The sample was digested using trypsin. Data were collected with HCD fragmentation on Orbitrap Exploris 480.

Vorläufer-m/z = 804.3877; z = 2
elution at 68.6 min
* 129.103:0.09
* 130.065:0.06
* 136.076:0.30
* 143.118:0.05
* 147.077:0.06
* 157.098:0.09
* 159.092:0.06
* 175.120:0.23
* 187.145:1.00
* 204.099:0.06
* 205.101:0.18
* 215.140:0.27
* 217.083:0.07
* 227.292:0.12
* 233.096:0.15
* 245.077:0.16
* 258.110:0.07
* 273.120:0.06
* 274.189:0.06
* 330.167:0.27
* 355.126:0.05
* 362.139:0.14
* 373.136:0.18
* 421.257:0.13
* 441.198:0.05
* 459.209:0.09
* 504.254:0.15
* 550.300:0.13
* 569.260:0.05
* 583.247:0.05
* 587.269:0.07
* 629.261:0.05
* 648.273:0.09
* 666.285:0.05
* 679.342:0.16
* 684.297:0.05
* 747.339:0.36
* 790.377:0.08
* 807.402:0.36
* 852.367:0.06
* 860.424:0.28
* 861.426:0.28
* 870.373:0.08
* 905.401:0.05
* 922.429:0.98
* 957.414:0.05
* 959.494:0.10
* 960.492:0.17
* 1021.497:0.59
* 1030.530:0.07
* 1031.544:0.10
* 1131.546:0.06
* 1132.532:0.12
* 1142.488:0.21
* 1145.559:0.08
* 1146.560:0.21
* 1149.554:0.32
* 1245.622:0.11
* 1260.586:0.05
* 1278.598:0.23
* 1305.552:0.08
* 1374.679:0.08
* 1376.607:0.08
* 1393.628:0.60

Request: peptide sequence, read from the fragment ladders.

Precursor m/z = 804.3877, charge = 2+, neutral mass = 1606.761 Da.

y series read C-terminus first; origin at water plus a proton (19.018):
y1 175.120: +156.102 = R
y2 274.189: +99.069 = V
y3 421.257: +147.068 = F
y4 550.300: +129.043 = E
y5 679.342: +129.042 = E
y6 807.402: +128.060 = Q
y7 922.429: +115.027 = D
y8 1021.497: +99.068 = V
y9 1149.554: +128.057 = Q
y10 1278.598: +129.044 = E
y11 1393.628: +115.030 = D
From the last y ion up to MH+: 214.14 = a gap consistent with L/I + T

b series, reading in from the N-terminus, initial value a proton (1.007):
b2 215.140: +214.133 = a gap consistent with L/I + T
b3 330.167: +115.027 = D
b4 459.209: +129.042 = E
b5 587.269: +128.060 = Q

Partial sequence: [214.133 Da]DEQVDQEEFVR.

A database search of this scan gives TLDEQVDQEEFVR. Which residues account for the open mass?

214.133 Da is TL, whose residues add up to 214.132.
The peptide's calculated mass is 1606.747 Da.

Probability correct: 0.90
Peaks accounted for:
mz,ion
175.120,y(1)
187.145,a(2)
215.140,b(2)
217.083,DE-CO internal
245.077,DE internal
258.110,EQ internal
274.189,y(2)
330.167,b(3)
355.126,DEQ-H2O internal
373.136,DEQ internal
421.257,y(3)
441.198,b(4)-H2O
459.209,b(4)
550.300,y(4)
569.260,b(5)-H2O
587.269,b(5)
679.342,y(5)
790.377,y(6)-NH3
807.402,y(6)
905.401,y(7)-NH3
922.429,y(7)
1021.497,y(8)
1131.546,y(9)-H2O
1132.532,y(9)-NH3
1149.554,y(9)
1260.586,y(10)-H2O
1278.598,y(10)
1376.607,y(11)-NH3
1393.628,y(11)